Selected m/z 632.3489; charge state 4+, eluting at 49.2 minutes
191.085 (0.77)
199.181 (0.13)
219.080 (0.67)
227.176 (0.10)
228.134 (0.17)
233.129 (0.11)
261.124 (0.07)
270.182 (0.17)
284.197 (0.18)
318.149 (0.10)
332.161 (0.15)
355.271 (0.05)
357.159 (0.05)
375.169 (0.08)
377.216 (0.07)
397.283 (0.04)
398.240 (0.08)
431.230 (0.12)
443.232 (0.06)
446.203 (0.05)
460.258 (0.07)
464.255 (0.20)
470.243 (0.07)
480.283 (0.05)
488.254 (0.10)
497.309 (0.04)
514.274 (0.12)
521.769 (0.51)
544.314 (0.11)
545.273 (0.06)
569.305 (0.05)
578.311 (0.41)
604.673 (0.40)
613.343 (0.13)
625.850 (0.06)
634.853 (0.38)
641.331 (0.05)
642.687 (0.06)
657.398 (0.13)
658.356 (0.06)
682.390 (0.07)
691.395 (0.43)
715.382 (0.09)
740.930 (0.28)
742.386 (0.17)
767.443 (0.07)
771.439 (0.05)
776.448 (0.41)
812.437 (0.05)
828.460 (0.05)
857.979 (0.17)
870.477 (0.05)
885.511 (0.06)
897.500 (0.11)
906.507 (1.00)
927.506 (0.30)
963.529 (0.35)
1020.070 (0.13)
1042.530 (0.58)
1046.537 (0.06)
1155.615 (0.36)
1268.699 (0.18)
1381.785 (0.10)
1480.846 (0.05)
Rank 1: SMVGLLNPYAVLLLN(deam)GKEVHTTR (99%)
Mods: deamidation on N15; Elemental formula: C113H188N30O33S; Calculated mass: 2525.3676 Da; Explained intensity: 95%; Cleavages seen: 19 of 22; Precursor neutral mass: 2525.366 Da; Residues whose order the peaks leave open: S1-M2, T21-R23
Peak labels:
m/z 191.085: a2+
m/z 199.181: internal LL-CO
m/z 219.080: b2+
m/z 227.176: internal LL
m/z 228.134: internal LN
m/z 233.129: internal PY-CO
m/z 261.124: internal PY
m/z 270.182: internal VGL
m/z 284.197: internal GLL
m/z 318.149: b3+
m/z 332.161: internal PYA
m/z 357.159: b4-H2O+
m/z 375.169: b4+
m/z 377.216: y3+
m/z 397.283: internal AVLL
m/z 398.240: internal GLLN
m/z 431.230: internal PYAV
m/z 446.203: internal NPYA
m/z 460.258: a5+
m/z 464.255: y8++
m/z 470.243: b5-H2O+
m/z 488.254: b5+
m/z 514.274: y4+
m/z 521.769: y9++
m/z 544.314: internal PYAVL
m/z 569.305: y10-H2O++
m/z 578.311: y10++
m/z 604.673: y16+++
m/z 613.343: y5+
m/z 625.850: y11-H2O++
m/z 634.853: y11++
m/z 642.687: y17+++
m/z 657.398: internal PYAVLL
m/z 682.390: y12-H2O++
m/z 691.395: y12++
m/z 715.382: b7+
m/z 740.930: y13++
m/z 742.386: y6+
m/z 767.443: y14-H2O++
m/z 776.448: y14++
m/z 812.437: b8+
m/z 857.979: y15++
m/z 870.477: y7+
m/z 897.500: y16-H2O++
m/z 906.507: y16++
m/z 927.506: y8+
m/z 963.529: y17++
m/z 1020.070: y18++
m/z 1042.530: y9+
m/z 1046.537: b10+
m/z 1155.615: y10+
m/z 1268.699: y11+
m/z 1381.785: y12+
m/z 1480.846: y13+

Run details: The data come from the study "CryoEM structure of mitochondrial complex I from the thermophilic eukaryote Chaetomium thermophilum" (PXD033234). The sample was prepared from Thermochaetoides thermophila. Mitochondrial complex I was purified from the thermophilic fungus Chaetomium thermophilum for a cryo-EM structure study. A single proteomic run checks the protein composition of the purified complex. Sample conditions: material: purified mitochondrial complex I. Digestion: trypsin. Which instrument and fragmentation? Orbitrap Fusion Lumos and HCD.